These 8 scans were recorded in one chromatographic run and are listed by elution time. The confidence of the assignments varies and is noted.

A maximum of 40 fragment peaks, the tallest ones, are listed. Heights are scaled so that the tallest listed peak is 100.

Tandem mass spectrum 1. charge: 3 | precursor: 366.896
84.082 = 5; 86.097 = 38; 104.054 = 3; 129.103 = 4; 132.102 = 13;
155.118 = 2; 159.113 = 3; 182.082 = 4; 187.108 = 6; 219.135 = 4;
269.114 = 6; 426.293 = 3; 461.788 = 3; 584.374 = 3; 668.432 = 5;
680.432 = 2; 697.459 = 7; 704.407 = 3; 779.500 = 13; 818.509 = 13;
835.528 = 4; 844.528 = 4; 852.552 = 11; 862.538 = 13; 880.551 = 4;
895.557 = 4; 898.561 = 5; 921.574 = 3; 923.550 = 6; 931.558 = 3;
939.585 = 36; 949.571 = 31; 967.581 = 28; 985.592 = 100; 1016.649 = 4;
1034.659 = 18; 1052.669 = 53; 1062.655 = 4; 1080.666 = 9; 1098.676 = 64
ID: no peptide assigned
Neutral mass: 1097.666 Da

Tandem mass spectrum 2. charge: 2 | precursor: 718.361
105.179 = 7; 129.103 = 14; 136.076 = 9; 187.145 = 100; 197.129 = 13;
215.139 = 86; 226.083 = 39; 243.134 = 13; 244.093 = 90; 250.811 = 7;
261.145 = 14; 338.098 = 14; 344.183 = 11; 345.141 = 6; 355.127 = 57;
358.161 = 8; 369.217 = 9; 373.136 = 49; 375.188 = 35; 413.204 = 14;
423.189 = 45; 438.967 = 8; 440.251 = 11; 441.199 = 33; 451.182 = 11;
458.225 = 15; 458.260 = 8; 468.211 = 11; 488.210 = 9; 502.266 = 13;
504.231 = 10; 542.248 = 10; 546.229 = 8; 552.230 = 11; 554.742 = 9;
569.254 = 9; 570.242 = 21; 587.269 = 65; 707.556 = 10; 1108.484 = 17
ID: no peptide assigned
Neutral mass: 1434.707 Da

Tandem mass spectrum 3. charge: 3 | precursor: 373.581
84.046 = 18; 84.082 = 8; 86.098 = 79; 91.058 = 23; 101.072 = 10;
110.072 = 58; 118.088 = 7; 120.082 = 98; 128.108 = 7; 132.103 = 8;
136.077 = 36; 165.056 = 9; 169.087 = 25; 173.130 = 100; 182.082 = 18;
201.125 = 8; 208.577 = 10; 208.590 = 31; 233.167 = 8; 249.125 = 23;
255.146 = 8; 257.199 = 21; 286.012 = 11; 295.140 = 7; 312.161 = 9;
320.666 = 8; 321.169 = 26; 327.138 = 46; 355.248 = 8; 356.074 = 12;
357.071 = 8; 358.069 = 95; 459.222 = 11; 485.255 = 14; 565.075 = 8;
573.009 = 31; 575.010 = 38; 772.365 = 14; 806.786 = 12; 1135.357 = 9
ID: not identified
Neutral mass: 1117.721 Da

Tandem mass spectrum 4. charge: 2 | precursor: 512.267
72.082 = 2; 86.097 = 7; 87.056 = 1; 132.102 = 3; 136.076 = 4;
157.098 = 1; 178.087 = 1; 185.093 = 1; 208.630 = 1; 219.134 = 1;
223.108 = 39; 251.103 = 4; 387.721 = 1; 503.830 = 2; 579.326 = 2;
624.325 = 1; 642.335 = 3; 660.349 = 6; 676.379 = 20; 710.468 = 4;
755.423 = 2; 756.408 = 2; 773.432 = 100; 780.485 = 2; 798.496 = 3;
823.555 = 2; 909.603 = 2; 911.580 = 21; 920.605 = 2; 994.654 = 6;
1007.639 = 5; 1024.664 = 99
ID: SYPPRGFSL
Conf.: fairly confident
Chemical formula: C48H70N12O13
Bonds covered: 5 of 8
Species: Homo sapiens
Neutral mass: 1022.519 Da
Fragment annotation: y7+ (773.432), a2+ (223.108), y6+ (676.379), imm L/I (86.097), imm Y (136.076), b2+ (251.103), y1+ (132.102), internal PPRGFS (642.335), y7-H2O+ (755.423), y5+ (579.326), y7-NH3+ (756.408), y2+ (219.134)

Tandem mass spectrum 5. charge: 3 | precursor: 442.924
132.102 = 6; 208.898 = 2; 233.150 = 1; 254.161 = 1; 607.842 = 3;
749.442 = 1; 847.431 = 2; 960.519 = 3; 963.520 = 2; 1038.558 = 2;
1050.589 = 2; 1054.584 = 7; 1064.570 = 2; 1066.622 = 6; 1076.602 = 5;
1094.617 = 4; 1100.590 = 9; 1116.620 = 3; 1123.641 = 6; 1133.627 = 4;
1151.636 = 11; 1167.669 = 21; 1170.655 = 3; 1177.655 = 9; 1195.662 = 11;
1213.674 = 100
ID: IPRLPERMTTL
Conf.: confident
Chemical formula: C58H103N17O16S
Bonds covered: 6 of 10
Species: Homo sapiens
Neutral mass: 1325.750 Da
Fragment annotation: y10+ (1213.674), a10+ (1167.669), b10+ (1195.662), b10-H2O+ (1177.655), y1+ (132.102), a9+ (1066.622), b9-H2O+ (1076.602), b9+ (1094.617), y9+ (1116.620), y8+ (960.519), y7+ (847.431), internal PRLPER (749.442), internal PR (254.161), y2+ (233.150)

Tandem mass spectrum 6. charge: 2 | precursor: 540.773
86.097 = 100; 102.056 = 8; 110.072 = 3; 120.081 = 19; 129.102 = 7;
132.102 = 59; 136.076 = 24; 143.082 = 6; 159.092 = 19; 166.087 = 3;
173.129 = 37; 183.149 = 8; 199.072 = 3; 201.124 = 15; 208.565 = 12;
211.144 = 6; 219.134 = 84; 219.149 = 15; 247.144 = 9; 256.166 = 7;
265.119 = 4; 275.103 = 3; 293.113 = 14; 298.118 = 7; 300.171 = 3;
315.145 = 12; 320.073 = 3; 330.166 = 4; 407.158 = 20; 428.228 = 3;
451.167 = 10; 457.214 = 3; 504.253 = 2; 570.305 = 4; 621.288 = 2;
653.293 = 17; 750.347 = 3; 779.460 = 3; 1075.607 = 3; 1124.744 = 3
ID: AAIWQYESL
Conf.: fairly confident
Chemical formula: C51H73N11O15
Bonds covered: 5 of 8
Species: Homo sapiens
Neutral mass: 1079.531 Da
Fragment annotation: imm L/I (86.097), y2+ (219.134), y1+ (132.102), imm Y (136.076), imm W (159.092), y2-H2O+ (201.124), internal YE (293.113), internal WQ (315.145), imm E (102.056), b3+ (256.166), b2+ (143.082), b5+ (570.305), y3-H2O+ (330.166), internal YE-CO (265.119), internal IWQ (428.228), internal IW (300.171), internal YE-H2O (275.103), y5-H2O+ (621.288)

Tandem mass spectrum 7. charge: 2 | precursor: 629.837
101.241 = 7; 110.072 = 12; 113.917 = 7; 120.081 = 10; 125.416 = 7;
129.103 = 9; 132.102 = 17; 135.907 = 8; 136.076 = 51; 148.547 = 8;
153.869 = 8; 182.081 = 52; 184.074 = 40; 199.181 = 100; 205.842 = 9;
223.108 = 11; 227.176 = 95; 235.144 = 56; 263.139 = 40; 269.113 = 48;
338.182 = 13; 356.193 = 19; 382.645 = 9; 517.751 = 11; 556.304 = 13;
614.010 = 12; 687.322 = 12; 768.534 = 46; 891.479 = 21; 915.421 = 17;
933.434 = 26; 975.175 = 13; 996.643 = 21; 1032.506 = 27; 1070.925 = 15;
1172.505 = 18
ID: no confident match
Neutral mass: 1257.659 Da

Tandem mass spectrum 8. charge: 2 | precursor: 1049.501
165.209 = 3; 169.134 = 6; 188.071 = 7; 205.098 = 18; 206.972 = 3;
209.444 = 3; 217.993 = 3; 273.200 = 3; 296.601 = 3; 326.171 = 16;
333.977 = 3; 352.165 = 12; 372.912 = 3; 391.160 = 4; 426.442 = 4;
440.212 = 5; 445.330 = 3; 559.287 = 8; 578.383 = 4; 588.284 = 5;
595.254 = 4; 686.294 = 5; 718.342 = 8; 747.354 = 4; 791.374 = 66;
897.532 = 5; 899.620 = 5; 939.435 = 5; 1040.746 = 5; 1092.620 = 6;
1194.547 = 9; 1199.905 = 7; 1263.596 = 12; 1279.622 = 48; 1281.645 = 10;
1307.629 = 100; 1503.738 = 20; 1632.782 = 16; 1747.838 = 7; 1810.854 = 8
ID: LSDRSGMTTGSTLPVEGGFW
Conf.: fairly confident
Chemical formula: C91H140N24O31S
Bonds covered: 8 of 19
Species: Homo sapiens
Neutral mass: 2096.987 Da
Fragment annotation: b13+ (1307.629), y7+ (791.374), b15+ (1503.738), y1+ (205.098), b16+ (1632.782), internal PVE (326.171), y2+ (352.165), b12+ (1194.547), b5+ (559.287), internal PVEGG (440.212), b7+ (747.354), internal EGGF (391.160), y5+ (595.254)

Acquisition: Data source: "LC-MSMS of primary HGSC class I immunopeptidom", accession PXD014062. The sample was taken from Homo sapiens. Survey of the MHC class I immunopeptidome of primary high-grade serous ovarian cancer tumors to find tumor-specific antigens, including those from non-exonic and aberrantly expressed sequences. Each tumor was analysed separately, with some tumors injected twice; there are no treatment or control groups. Conditions of this sample: material: ovarian tumor tissue; clinical group: high-grade serous ovarian carcinoma; extract: MHC class I immunoprecipitated peptides (W6/32). Sample preparation did not include digestion with a protease. The mass spectrometer was Q Exactive HF.